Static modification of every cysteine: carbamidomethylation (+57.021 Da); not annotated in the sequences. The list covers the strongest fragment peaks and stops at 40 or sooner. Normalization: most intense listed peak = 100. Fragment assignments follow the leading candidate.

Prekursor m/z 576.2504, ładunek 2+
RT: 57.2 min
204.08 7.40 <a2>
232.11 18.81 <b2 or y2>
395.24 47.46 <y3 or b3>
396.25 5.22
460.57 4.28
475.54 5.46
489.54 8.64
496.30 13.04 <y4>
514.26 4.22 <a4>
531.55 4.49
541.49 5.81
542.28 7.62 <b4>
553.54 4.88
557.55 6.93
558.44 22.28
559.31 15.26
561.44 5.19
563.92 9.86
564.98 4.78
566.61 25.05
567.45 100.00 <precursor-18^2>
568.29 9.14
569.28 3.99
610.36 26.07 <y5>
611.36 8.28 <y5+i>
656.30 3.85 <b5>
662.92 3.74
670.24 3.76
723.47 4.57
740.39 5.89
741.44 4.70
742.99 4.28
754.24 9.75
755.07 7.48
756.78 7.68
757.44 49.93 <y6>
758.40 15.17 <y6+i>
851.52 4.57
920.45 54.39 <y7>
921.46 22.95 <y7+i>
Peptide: CAYFNTYGR (prob. 0.99)
PTMs: only the fixed ones; Elemental formula: C51H70N14O15S; Monoisotopic mass: 1150.4866 Da; Cleavages seen: 4 of 8; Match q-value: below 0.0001; Neutral mass: 1150.486 Da; Order taken from the database: C1-A2, T6-R9

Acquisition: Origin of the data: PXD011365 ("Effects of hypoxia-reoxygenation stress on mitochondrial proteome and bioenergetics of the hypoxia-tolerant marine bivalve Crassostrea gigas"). Sample source (organism): Magallana gigas. Experimental condition: material: gill mitochondria; extract: phosphoprotein-enriched mitochondrial proteins. Proteins were digested with trypsin. For these spectra the fragmentation method was CID. Fragments were measured at unit resolution, so match them within 0.5 m/z.